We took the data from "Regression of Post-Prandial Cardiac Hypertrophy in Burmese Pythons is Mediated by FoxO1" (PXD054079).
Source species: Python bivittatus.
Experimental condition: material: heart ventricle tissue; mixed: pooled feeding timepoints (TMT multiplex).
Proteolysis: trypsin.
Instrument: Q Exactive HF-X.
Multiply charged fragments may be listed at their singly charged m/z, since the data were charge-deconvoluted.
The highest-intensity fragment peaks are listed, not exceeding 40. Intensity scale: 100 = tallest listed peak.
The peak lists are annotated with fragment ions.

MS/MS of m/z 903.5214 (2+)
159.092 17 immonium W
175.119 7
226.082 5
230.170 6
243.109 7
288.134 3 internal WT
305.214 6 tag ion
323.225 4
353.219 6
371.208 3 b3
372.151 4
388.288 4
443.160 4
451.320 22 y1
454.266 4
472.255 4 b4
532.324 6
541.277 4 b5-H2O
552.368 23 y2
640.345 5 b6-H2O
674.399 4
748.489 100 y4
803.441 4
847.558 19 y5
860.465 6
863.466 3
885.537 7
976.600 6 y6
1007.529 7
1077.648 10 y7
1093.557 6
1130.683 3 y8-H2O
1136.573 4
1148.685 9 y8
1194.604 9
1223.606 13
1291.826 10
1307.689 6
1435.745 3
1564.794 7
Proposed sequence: LAWTSVATEVPVTK[TMTpro]
How sure: high
Calculated mass: 1805.0259 Da | Error: +1.3 ppm | Matched intensity: 61% | Backbone bonds with an ion: 9 of 13 | Source protein: Titin (TTN, A0A9F5I8Y1) | Residues: 20894-20907